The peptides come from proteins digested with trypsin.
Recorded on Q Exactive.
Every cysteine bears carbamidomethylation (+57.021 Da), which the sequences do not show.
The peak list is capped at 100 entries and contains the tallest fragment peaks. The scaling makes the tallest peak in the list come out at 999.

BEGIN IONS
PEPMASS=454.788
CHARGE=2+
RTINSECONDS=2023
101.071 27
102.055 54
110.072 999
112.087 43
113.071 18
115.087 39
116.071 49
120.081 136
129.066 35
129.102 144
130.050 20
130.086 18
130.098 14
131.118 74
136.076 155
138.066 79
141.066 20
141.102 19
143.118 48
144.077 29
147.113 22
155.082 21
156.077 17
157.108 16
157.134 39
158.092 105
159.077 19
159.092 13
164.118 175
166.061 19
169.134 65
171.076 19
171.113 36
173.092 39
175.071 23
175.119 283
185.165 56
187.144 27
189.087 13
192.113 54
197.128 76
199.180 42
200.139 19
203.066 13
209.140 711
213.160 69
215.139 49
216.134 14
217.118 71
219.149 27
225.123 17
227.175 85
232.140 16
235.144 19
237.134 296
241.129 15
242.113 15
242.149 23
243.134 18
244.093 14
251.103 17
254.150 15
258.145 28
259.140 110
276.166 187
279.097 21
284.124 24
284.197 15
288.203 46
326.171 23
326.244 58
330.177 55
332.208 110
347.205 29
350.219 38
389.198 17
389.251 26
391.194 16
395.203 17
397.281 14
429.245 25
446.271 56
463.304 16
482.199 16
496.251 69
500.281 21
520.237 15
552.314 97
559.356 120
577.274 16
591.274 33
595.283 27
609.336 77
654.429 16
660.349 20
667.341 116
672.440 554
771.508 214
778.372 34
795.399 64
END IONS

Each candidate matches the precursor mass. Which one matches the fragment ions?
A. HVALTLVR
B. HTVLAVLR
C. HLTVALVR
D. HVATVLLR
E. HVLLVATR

Answer: E (HVLLVATR).

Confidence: almost certain, 99%
Assigned peaks: imm. H = 110.07, imm. R-NH3 = 112.09, internal-VA-CO = 143.12, internal-AT-H2O = 155.08, y1-H2O = 157.11, y1-NH3 = 158.09, internal-VA = 171.11, internal-AT = 173.09, y1 = 175.12, internal-VL-CO = 185.17, internal-LL-CO = 199.18, a2 = 209.14, internal-VL = 213.16, internal-LL = 227.18, b2 = 237.13, y2-NH3 = 259.14, y2 = 276.17, internal-LVA = 284.20, internal-VLL = 326.24, y3-NH3 = 330.18, b3-H2O = 332.21, y3 = 347.21, b3 = 350.22, internal-LLVA = 397.28, y4-NH3 = 429.25, y4 = 446.27, b4 = 463.30, y5 = 559.36, y6-H2O = 654.43, y6 = 672.44, y7 = 771.51